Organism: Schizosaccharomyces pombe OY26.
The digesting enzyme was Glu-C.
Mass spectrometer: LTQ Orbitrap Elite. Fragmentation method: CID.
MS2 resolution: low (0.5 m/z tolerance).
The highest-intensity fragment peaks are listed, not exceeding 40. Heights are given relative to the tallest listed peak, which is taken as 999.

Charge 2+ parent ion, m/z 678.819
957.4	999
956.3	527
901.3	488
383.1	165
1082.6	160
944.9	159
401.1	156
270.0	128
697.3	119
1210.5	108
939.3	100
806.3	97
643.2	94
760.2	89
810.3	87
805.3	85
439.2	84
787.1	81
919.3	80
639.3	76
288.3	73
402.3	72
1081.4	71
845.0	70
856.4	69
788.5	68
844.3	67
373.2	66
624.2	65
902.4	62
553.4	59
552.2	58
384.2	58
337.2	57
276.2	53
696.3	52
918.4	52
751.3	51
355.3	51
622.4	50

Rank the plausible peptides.
EASIPYGSLYQE [99%]

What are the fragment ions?
- y2, 276.2
- y3, 439.2
- y4, 552.2
- y5, 639.3
- y6, 696.3
- y8, 956.3
- b3, 288.3
- b4, 401.1
- b8, 805.3
- b9, 918.4
- b10, 1081.4
- y5-NH3, 622.4
- y8-NH3, 939.3
- y11-NH3, 1210.5
- b3-H2O, 270.0
- b4-H2O, 383.1
- b6-H2O, 643.2
- a4, 373.2
- b4-H2O+i, 384.2